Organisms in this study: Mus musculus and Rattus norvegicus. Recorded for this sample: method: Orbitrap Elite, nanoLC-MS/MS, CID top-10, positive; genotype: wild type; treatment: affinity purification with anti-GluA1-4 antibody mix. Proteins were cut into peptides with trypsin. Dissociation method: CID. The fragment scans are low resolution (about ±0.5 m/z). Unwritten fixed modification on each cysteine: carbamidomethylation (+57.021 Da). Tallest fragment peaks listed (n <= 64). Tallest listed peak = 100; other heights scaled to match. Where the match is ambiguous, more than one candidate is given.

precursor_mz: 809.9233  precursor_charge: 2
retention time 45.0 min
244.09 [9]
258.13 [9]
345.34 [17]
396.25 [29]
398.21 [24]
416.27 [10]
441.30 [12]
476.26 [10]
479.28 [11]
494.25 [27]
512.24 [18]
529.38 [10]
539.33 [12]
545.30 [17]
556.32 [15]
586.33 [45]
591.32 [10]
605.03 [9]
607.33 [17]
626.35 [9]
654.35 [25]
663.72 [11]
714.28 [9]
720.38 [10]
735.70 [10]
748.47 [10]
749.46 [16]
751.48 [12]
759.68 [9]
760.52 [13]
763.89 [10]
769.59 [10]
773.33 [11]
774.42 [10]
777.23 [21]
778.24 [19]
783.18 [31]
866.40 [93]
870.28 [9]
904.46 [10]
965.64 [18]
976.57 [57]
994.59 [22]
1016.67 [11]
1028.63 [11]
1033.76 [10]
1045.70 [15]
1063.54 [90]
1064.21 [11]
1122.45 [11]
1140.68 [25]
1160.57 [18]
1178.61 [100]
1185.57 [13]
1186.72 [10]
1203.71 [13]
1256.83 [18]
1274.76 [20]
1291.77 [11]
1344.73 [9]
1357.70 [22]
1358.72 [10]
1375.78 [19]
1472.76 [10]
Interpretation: VGGNLDSK(ac)GYGIATPK - 99%
Mods: acetylation on K8
Mass error: -2.6 ppm
Cleavages seen: 12 of 15
Measured neutral mass: 1617.832 Da
Order not shown by the fragments: G2-N4, K8-G9
Peak identities:
244.09,y2
345.34,y3
398.21,y4-18 or b8-18(2+)
416.27,y4
441.30,b5
512.24,y5-17
529.38,y5
539.33,b6-17
556.32,b6
586.33,y6
626.35,b7-17
749.46,y7
760.52,y15(2+)
870.28,b9
976.57,y9
1045.70,y10-18
1063.54,y10
1160.57,y11-18
1178.61,y11
1185.57,b12-18
1186.72,b12-18+i
1203.71,b12
1274.76,b13
1291.77,y12
1357.70,b14-18
1375.78,b14
1472.76,b15